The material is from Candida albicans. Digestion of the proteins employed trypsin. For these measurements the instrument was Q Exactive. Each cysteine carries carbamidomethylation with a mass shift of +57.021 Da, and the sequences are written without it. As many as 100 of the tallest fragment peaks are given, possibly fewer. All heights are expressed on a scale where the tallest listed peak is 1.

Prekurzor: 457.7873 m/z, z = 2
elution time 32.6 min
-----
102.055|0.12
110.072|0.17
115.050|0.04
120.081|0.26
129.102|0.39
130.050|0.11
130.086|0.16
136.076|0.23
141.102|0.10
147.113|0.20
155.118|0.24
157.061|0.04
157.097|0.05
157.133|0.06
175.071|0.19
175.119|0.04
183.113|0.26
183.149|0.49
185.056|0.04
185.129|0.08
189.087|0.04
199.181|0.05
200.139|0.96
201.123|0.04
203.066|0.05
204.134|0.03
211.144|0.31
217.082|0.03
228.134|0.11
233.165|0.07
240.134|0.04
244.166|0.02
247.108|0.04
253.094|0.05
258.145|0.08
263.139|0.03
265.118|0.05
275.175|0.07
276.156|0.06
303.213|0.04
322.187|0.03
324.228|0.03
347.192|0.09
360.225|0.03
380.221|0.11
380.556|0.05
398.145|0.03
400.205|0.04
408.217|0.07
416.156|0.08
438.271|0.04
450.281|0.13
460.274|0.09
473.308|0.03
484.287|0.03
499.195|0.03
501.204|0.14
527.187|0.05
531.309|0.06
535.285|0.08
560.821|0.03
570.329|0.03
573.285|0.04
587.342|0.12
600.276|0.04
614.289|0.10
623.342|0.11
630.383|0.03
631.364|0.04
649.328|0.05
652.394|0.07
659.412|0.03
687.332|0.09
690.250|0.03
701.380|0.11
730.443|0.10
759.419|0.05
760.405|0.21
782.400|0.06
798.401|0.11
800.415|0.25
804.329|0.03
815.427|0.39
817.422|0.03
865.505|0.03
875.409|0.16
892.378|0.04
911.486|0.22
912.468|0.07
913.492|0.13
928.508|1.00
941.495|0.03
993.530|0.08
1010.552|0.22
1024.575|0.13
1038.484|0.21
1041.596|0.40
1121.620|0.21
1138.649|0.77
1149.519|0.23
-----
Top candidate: LAASVIGVGK
ID confidence: strong, 90%
Molecular formula: C41H75N11O12; Error: +0.4 ppm; Backbone bonds with an ion: 6 of 9; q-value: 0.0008; From protein: Large ribosomal subunit protein eL19 (RPL19A, A0A1D8PK40); Location: 10-19; Species: Candida albicans
Assignments: 129.102 = y1-H2O+ | 130.086 = y1-NH3+ | 147.113 = y1+ | 157.133 = a2+ | 185.129 = b2+ | 204.134 = y2+ | 360.225 = y4+ | 473.308 = y5+ | 659.412 = y7+ | 730.443 = y8+
Likely also present: DSEYDHYLAEK/3 at m/z 457.20, with 203.066 = b2+ | 276.156 = y2+ | 347.192 = y3+ | 460.274 = y4+ | 623.342 = y5+ | 1038.484 = y8+